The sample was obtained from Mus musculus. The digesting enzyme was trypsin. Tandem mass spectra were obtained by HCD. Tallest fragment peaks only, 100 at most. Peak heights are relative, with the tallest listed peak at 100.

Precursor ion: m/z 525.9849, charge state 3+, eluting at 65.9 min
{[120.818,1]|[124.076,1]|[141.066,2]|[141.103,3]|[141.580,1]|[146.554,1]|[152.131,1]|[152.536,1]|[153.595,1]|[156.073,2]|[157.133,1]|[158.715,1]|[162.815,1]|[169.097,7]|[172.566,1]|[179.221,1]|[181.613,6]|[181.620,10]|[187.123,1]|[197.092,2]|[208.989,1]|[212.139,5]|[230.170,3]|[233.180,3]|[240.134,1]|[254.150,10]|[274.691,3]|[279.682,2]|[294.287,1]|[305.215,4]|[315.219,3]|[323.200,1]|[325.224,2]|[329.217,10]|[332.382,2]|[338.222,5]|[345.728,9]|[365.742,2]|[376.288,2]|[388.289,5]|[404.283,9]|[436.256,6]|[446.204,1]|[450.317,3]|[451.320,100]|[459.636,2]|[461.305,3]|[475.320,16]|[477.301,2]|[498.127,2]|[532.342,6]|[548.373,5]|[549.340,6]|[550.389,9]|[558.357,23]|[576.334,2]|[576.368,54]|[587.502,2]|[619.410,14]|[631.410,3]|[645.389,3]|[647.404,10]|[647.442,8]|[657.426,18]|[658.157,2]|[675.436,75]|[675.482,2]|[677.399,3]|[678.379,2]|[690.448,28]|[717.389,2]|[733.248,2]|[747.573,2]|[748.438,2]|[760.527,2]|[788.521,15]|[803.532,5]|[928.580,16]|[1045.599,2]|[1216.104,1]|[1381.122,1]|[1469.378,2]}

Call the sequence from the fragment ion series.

The neutral mass is 1574.933 Da for the 3+ precursor at m/z 525.9849.

In the y series, reading runs from the C-terminus and begins at water plus a proton (19.018):
y1 451.320: +432.302 = K(+304.21)
y2 550.389: +99.069 = V
y3 717.389: +167.000 = S(+79.97)
Subtract the last y ion from the whole peptide (MH+): 858.55 = residues not identified by this step

In the b series, reading runs from the N-terminus and begins at a proton (1.007):
b1 404.283: +403.276 = V with the terminal +304.21
b2 475.320: +71.037 = A
b3 576.368: +101.048 = T
b4 675.436: +99.068 = V
b5 788.521: +113.085 = L/I

Joining the ladders at b 788.521 and y 717.389: 71.04 = A

The sequence assigned to this spectrum is [TMTpro]-VATVLAS[Phospho]VK[TMTpro], and its computed mass is 1574.929 Da. The mass differences alone cannot distinguish L from I.

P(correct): 99%
Fragment annotation: 305.215 -> intact tag; 345.728 -> y4-H3PO4^2; 376.288 -> a1; 404.283 -> b1; 451.320 -> y1; 475.320 -> b2; 548.373 -> a3; 550.389 -> y2; 558.357 -> b3-H2O; 576.368 -> b3; 619.410 -> y3-H3PO4; 647.442 -> a4; 657.426 -> b4-H2O; 675.436 -> b4; 690.448 -> y4-H3PO4; 717.389 -> y3; 760.527 -> a5; 788.521 -> b5; 803.532 -> y5-H3PO4; 928.580 -> b7-H3PO4